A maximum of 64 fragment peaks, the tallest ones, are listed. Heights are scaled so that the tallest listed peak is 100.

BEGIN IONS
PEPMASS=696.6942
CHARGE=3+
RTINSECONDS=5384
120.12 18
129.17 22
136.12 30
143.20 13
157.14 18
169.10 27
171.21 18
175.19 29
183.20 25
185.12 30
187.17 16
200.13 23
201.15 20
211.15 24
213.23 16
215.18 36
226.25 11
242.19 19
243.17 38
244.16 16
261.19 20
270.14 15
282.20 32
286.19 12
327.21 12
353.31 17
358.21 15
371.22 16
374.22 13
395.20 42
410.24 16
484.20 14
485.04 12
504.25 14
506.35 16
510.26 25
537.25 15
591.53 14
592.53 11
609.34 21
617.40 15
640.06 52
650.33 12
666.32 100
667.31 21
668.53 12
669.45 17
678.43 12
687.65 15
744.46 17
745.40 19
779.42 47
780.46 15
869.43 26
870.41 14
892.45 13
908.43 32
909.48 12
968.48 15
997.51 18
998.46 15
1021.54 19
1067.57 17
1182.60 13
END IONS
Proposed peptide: LAGLETNPDGVLELGVDYGR - high
Modifications: none | Calculated mass: 2087.0535 Da | Error: +3.5 ppm | Share of listed intensity explained: 39% | Residues the ladder does not order: L1-A2, L4-E5, T6-G10, Y18-G19
Assigned peaks: 136.12 [immonium Y]; 157.14 [a2+ or y1-H2O+]; 175.19 [y1+]; 185.12 [b2+]; 242.19 [b3+]; 327.21 [a4+]; 395.20 [y3+]; 484.20 [b5+]; 510.26 [y4+]; 609.34 [y5+]; 666.32 [y6+]; 667.31 [y6+ iso1]; 779.42 [y7+]; 780.46 [y7+ iso1]; 908.43 [y8+]; 909.48 [y8+ iso1]; 968.48 [b10+]; 1021.54 [y9+]; 1067.57 [b11+]

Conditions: The sample was digested using trypsin. The spectra were recorded on Orbitrap Fusion Lumos. Fragment masses are of low resolution, good to about 0.5 m/z.